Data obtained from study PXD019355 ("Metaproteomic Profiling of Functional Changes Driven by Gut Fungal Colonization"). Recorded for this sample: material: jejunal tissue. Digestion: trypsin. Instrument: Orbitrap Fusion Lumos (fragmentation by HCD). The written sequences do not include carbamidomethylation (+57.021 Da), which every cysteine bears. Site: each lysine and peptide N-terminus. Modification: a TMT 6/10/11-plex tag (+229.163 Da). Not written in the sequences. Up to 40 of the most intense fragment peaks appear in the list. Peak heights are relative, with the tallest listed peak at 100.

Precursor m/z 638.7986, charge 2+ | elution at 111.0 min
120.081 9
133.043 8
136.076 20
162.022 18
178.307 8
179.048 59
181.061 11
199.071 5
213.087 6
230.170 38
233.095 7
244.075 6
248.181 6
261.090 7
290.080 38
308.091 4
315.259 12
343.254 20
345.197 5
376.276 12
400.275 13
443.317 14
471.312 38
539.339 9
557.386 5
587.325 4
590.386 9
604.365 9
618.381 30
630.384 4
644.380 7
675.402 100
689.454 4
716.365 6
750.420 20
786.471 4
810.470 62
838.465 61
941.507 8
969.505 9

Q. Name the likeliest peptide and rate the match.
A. IGAFGYMEC (99%)

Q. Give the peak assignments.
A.
120.08	immonium F
133.04	immonium C(cam)
136.08	immonium Y
179.05	y1
230.17	whole tag
233.10	int ME-CO
261.09	int ME
290.08	y2-H2O
308.09	y2
315.26	a1
343.25	b1
400.28	b2
443.32	a3
471.31	b3
590.39	a4
618.38	b4
675.40	b5
810.47	a6
838.47	b6
941.51	a7
969.51	b7

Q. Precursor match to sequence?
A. Error in ppm: -0.3 (calculated m/z 638.7988).

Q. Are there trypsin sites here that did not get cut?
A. No site was missed.

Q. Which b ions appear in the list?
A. b1, b2, b3, b4, b5, b6 and b7.

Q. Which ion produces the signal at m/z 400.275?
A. The signal at m/z 400.275 is annotated b2: the first 2 residues (IG), charge 1+.